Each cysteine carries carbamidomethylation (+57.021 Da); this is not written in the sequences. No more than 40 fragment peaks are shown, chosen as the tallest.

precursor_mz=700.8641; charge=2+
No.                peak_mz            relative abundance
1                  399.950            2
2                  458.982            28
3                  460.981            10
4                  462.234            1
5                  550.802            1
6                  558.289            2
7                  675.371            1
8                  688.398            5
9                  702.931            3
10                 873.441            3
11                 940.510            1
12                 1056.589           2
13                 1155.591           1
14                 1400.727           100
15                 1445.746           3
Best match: RLQAGGVAADSEAR, toss-up, 60% / something unlisted, toss-up, 40%
Explained peaks: 462.234: y4 | 1155.591: b12 | 1400.727: precursor

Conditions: Material from Pseudomonas fluorescens was analysed. Recorded for this sample: material: cells; medium: BHI broth; time: 24 h growth; extract: whole-cell lysate, tryptic digest. Cleaved with trypsin. Analysis was carried out on TripleTOF 6600.